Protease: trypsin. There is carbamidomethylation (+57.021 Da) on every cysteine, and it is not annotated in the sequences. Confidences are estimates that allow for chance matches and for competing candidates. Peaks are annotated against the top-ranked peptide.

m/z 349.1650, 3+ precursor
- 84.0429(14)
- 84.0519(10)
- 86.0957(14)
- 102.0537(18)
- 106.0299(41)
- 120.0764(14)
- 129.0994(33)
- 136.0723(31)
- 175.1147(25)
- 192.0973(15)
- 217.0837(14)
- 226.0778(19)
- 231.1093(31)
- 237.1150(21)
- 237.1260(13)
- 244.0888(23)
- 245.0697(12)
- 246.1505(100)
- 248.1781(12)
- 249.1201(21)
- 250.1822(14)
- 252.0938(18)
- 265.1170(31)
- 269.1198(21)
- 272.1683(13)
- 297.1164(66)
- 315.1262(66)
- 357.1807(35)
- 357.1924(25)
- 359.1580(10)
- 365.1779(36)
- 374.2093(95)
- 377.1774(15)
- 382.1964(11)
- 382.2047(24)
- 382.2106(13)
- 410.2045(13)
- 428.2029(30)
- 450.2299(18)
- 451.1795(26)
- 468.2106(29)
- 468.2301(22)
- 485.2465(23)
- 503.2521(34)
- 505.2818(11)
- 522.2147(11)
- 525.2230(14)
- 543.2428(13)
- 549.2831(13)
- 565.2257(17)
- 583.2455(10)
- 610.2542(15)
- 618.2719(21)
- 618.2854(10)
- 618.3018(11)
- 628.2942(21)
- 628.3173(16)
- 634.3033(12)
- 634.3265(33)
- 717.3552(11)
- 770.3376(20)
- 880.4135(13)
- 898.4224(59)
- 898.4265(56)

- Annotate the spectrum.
  175.1147 (y1); 246.1505 (y2); 374.2093 (y3); 503.2521 (y4); 618.2854 (y5); 244.0888 (b2); 315.1262 (b3); 428.2029 (b4); 543.2428 (b5); 357.1924 (y3-NH3); 485.2465 (y4-H2O); 357.1807 (y6-H2O++); 898.4265 (y8-H2O); 226.0778 (b2-H2O); 297.1164 (b3-H2O); 410.2045 (b4-H2O); 525.2230 (b5-H2O); 102.0537 (a1); 84.0429 (imm. E-H2O); 86.0957 (imm. L/I)

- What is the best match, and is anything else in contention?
  ENAIDEQAR, 0.99

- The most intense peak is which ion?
  The identity of the m/z 246.1505 peak is y2: the last 2 residues (AR), charge 1+.

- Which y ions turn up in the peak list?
  y1, y2, y3, y4 and y5.

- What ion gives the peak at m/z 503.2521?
  Ion: y4. m/z: 503.2521. Corresponds to the last 4 residues (EQAR), charge 1+.

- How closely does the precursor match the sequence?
  The theoretical m/z is 349.1685, which gives an error of -10.0 ppm.